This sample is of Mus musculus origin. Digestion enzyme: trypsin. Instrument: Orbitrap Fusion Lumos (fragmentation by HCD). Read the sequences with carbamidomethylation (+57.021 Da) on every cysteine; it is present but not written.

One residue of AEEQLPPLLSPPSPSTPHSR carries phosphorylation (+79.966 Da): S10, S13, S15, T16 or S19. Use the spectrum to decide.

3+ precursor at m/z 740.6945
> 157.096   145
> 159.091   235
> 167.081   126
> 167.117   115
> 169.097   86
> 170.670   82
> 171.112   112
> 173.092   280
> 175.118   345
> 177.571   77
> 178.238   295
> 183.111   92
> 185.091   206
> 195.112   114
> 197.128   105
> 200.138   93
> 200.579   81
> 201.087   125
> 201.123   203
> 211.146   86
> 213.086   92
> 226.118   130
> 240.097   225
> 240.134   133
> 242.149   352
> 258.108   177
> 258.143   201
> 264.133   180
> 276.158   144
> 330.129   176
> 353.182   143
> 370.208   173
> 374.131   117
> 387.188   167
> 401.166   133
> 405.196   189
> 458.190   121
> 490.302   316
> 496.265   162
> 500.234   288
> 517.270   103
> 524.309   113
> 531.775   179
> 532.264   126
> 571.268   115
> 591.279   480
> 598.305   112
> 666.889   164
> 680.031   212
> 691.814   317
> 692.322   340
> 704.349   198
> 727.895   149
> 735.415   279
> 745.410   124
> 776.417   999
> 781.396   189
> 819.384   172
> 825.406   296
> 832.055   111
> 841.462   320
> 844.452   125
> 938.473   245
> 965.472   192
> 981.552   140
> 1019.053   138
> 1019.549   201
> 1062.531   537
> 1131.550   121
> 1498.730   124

Modified at S10: AEEQLPPLLS[+79.9663]PPSPSTPHSR. y10^2+ at 531.775, y9 at 965.472 and y10 at 1062.531 will fit S10 but will not fit S13. What is seen for y7 at 781.396, y9 at 965.472 and y10 at 1062.531 fits S10 and does not fit S15. Placement on S10 fits y7 at 781.396, y9 at 965.472 and y10 at 1062.531; placement on T16 does not.

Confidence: confident, 99%
Fragment assignments: 173.092 is a2, 175.118 is y1, 201.087 is b2, 330.129 is b3, 458.190 is b4, 496.265 is y4, 500.234 is int EEQL, 531.775 is y10^2+, 571.268 is b5, 727.895 is y14-H3PO4^2+, 776.417 is y15-H3PO4^2+, 781.396 is y7, 825.406 is y15^2+, 965.472 is y9, 1062.531 is y10, 1131.550 is y11-H3PO4